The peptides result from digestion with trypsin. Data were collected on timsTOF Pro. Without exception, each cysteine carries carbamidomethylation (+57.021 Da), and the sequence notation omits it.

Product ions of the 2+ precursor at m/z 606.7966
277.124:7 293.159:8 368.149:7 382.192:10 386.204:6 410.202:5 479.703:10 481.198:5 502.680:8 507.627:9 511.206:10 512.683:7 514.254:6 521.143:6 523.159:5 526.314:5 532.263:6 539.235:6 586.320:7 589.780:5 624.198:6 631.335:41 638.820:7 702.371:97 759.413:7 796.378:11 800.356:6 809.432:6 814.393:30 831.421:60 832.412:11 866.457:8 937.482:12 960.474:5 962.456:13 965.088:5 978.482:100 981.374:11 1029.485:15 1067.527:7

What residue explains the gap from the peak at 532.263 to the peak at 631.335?
The gap comes to 99.072. The residue that fits is valine (V), residue mass 99.068.

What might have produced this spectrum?
SFFEAVQQEK (confident)

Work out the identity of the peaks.
532.263 is y4+; 631.335 is y5+ +V; 702.371 is y6+ +A; 831.421 is y7+ +E; 978.482 is y8+ +F; 511.206 is b4+; 386.204 is y3-H2O+; 514.254 is y4-H2O+; 814.393 is y7-NH3+; 960.474 is y8-H2O+

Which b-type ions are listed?
b4.

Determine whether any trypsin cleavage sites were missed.
No site was missed.

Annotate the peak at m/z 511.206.
The signal at m/z 511.206 corresponds to b4+, namely the first 4 residues (SFFE), charge 1+.

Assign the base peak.
What appears at m/z 978.482 is y8+, namely the last 8 residues (FEAVQQEK), charge 1+.